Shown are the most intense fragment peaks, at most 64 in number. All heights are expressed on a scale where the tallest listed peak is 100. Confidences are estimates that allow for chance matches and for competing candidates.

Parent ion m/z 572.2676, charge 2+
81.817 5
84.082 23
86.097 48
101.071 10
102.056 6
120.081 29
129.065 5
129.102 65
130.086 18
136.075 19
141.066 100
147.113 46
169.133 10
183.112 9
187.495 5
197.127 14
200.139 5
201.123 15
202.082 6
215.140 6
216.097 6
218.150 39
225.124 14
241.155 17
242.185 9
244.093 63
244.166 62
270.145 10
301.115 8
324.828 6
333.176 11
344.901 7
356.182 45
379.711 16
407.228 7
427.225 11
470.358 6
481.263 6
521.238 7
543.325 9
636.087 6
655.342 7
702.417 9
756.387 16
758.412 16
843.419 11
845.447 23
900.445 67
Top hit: AD(+57.02)GSTFTYPK
Match confidence: possible, 45%
Also possible: (+57.02)-ADGSTFTYPK - possible, 45%
Same sequence; the site is what is uncertain.
Peak assignments, taking the likeliest candidate: 84.082 [immonium K-NH3] | 120.081 [immonium F] | 129.102 [y1-H2O] | 130.086 [y1-NH3] | 136.075 [immonium Y] | 147.113 [y1] | 216.097 [a2] | 244.093 [b2] | 244.166 [y2] | 301.115 [b3] | 407.228 [y3] | 655.342 [y5] | 756.387 [y6] | 843.419 [y7] | 900.445 [y8]

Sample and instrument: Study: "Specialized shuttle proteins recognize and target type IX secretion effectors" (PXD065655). Sample: Flavobacterium johnsoniae. Sample details: strain: CJ1827 (streptomycin-resistant derivative of ATCC 17061); material: cell lysate; medium: Casitone Yeast Extract (CYE); extract: anti-GFP co-immunoprecipitation after DSSO cross-linking. Enzymatic digestion was performed using trypsin. The mass spectrometer used for acquisition was Q Exactive Plus. Fragment peaks have been charge-reduced to 1+ wherever their charge could be determined.